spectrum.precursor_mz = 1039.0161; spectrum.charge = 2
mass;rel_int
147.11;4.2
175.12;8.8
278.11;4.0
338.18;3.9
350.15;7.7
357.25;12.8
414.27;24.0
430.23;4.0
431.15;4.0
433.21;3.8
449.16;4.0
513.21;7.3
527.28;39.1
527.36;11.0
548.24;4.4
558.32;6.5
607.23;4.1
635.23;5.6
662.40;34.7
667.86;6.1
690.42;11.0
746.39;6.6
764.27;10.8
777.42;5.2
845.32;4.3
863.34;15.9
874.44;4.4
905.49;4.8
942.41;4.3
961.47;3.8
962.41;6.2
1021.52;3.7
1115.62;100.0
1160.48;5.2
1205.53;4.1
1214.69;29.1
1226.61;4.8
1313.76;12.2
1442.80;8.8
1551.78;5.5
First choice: ADEDGFEVVPIQDPVKYR 0.99
Modifications: none
Chemical formula: C93H141N23O31
Mass error: +0.6 ppm
Intensity explained: 60%
Bond coverage: 10 of 17
Observed mass: 2076.018 Da
Residues the ladder does not order: A1-D4, G5-F6, P10-I11, P14-K16
Interpreted peaks:
  175.12 y1
  338.18 y2
  431.15 b4
  433.21 int GFEV
  449.16 int EDGF
  558.32 y9(2+)
  607.23 a6
  635.23 b6
  662.40 y5
  764.27 b7
  777.42 y6
  845.32 b8-H2O
  863.34 b8
  905.49 y7
  962.41 b9
  1115.62 y9
  1214.69 y10
  1313.76 y11
  1442.80 y12

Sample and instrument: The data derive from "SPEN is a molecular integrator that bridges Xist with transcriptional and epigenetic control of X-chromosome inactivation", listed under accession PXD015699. The sample was prepared from Mus musculus. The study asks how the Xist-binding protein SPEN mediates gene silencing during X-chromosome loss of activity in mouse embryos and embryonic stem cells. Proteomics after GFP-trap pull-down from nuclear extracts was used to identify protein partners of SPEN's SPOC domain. Conditions of this sample: material: nuclear extract; extract: GFP-trap immunoprecipitate. Enzyme: trypsin. The spectra come from Q Exactive HF-X, and fragmentation was by HCD.